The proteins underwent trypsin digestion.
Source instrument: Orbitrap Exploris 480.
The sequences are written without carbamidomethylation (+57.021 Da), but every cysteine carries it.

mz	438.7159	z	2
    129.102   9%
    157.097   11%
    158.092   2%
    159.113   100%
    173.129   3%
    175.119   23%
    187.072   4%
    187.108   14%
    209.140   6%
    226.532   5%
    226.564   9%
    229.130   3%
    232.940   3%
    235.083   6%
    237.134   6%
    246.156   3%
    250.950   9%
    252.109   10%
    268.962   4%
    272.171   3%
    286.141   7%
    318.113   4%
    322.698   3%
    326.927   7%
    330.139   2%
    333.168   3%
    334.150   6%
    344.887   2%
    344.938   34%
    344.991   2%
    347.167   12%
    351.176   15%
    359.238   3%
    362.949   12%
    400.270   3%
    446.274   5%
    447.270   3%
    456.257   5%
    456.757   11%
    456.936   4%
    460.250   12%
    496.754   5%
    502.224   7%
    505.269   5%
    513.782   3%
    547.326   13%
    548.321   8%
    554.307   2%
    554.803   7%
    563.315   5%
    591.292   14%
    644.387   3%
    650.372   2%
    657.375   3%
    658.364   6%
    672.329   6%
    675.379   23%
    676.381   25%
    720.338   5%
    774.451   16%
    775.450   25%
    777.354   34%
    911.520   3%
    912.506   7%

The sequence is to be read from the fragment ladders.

Precursor m/z 438.7159, charge 2+, neutral mass 875.417 Da.

Stepping through the y ions from the C-terminus, beginning from water plus a proton (19.018):
y1 175.119: +156.101 = R
y3 347.167: +172.048 = a gap consistent with D + G
y4 460.250: +113.083 = L/I
y5 591.292: +131.042 = M
y6 720.338: +129.046 = E
y7 777.354: +57.016 = G
Going from the last y ion to the whole peptide (MH+): 99.07 = V

b ladder from the N-terminus, baseline proton = 1.007:
b? 157.097: +156.090 = a gap consistent with R, or G + V
b? 286.141: +129.044 = E

Putting the steps together: VGEML[gap 172.048]R. This is not a full sequence. L is written for L/I.

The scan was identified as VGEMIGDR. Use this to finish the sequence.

- GD: calculated 172.048, observed 172.048
Whole peptide: calculated 875.417 Da, measured 875.417.

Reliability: near certain
Peaks accounted for:
a2 129.102
b2 157.097
y1-NH3 158.092
y1 175.119
b3 286.141
internal-GEM 318.113
y3-NH3 330.139
y3 347.167
y4 460.250
y5 591.292
y6 720.338
y7 777.354
Probably mixed in: SVVNHVQTSLAR, charge 3, m/z 437.58; its peaks: b2 187.108, y2 246.156, y3 359.238, y4 446.274, y6 675.379, y7 774.451